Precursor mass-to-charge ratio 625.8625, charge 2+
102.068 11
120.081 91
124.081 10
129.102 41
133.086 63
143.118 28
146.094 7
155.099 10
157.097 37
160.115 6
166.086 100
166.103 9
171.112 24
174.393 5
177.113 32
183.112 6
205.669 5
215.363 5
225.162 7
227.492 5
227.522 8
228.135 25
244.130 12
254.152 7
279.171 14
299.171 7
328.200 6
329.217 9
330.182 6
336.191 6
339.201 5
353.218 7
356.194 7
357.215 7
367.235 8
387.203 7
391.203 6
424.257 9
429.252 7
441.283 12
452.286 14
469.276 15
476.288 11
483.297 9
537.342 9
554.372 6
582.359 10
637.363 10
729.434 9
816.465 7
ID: GVAAGLLFSVGLF, secure, 99%
Chemical formula: C61H95N13O15 | Backbone bonds with an ion: 11 of 12 | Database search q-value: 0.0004 | Specificity: one end was not made by the enzyme | Order not fixed by the main ion series: G1-V2
Peaks accounted for:
120.081 → immonium F
129.102 → a2
143.118 → int. VA-CO
157.097 → b2
166.086 → y1
171.112 → int. VA
228.135 → b3
244.130 → int. SVG
279.171 → y2
299.171 → b4
328.200 → a5
336.191 → y3
356.194 → b5
357.215 → int. SVGL
441.283 → a6
469.276 → b6
582.359 → b7
729.434 → b8
816.465 → b9

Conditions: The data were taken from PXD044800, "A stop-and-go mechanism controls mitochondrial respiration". The origin of the sample is Saccharomyces cerevisiae. Recorded for this sample: material: mitochondria. The peptides result from digestion with trypsin. The measurements were made on Orbitrap Exploris 480.